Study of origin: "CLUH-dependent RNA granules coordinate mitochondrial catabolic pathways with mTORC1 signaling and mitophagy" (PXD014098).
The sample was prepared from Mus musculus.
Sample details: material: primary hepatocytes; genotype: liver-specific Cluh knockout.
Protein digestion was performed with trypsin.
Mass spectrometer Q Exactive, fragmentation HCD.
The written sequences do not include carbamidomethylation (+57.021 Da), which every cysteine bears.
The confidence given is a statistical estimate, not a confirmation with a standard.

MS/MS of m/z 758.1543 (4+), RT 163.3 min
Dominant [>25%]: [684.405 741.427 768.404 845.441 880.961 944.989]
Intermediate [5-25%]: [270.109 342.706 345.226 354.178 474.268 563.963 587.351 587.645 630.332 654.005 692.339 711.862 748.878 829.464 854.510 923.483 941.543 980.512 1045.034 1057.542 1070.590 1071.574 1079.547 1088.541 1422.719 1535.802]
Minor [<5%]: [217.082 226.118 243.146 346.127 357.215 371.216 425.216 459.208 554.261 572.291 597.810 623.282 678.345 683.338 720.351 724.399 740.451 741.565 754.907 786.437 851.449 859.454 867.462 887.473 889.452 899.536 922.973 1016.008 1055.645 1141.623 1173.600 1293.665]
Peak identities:
217.082 → internal ES
226.118 → internal PGA
342.706 → y(6)^2
345.226 → y(3)
354.178 → internal PGAQ
357.215 → b(4)
371.216 → y(7)^2
425.216 → internal PGAQA
474.268 → y(4)
554.261 → internal PGAQAE
563.963 → b(17)^3
587.351 → y(5)
587.645 → b(18)^3
597.810 → b(12)^2
630.332 → b(19)^3
654.005 → b(20)^3
684.405 → y(6)
711.862 → b(14)^2
724.399 → y(7)-17
741.427 → y(7)
768.404 → b(15)^2
845.441 → b(17)^2
854.510 → y(8)
880.961 → b(18)^2
941.543 → y(9)
944.989 → b(19)^2
980.512 → b(20)^2
1045.034 → b(21)^2
1057.542 → b(11)
1070.590 → y(10)
1079.547 → b(22)-18^2
1088.541 → b(22)^2
1141.623 → y(11)
1173.600 → b(24)^2
1293.665 → b(13)
1422.719 → b(14)
1535.802 → b(15)
Proposed sequence: TALAMGADRGIHVEIPGAQAESLGPLQ[Deamidated]VAR
Confidence: confident, 98%
Not ruled out: n/a
Monoisotopic mass: 3028.5764 Da | Precursor mass error: +3.9 ppm | Bonds covered: 17 of 29 | Precursor neutral mass: 3028.588 Da | Residues whose order the peaks leave open: T1-A4, M5-I11, P16-G17, V28-R30